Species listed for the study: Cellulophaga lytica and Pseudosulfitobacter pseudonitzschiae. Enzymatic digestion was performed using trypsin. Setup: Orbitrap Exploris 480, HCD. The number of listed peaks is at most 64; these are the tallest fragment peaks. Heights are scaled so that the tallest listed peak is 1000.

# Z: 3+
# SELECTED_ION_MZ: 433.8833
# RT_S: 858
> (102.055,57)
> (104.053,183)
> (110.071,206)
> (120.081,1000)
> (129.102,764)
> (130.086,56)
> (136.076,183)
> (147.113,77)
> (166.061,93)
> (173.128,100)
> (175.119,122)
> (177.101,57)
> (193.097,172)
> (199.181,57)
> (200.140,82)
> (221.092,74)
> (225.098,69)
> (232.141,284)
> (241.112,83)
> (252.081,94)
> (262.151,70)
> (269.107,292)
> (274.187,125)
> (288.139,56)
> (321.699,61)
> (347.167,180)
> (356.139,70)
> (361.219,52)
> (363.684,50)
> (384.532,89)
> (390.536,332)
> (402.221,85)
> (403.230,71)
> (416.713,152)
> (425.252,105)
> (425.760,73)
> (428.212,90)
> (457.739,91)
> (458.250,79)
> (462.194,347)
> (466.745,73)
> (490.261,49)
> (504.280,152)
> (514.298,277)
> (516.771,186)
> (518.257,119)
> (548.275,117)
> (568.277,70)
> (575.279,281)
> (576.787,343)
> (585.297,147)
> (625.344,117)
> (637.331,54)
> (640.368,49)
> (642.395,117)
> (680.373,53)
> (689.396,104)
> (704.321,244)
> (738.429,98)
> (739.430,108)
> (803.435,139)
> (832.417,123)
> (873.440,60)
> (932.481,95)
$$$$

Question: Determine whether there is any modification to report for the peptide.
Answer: No, none to report.

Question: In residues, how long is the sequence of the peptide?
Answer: Residue count: 11.

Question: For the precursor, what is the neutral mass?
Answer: Take the m/z, subtract 1.00728, multiply what remains by 3, and you get 1298.628 Da.

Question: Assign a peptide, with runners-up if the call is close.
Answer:
1. FGYENGKTEVR (confident, 99%)

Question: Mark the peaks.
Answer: 102.055 = immonium E; 120.081 = immonium F; 136.076 = immonium Y; 175.119 = y1; 177.101 = a2; 274.187 = y2; 402.221 = y7²⁺; 403.230 = y3; 428.212 = precursor-NH3³⁺; 457.739 = y8-H2O²⁺; 466.745 = y8²⁺; 504.280 = y4; 548.275 = y9²⁺; 568.277 = y10-NH3²⁺; 576.787 = y10²⁺; 689.396 = y6; 803.435 = y7; 932.481 = y8

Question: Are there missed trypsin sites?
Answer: 1, namely after K7.

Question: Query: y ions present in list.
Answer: y1, y2, y3, y4, y6, y7, y8, y9 and y10.

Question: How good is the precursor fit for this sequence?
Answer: With a calculated m/z of 433.8824, the error comes to +2.0 ppm.

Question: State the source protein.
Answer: TonB-dependent receptor plug (Celly_2352, F0RGW7, Cellulophaga lytica), residues 462 to 472.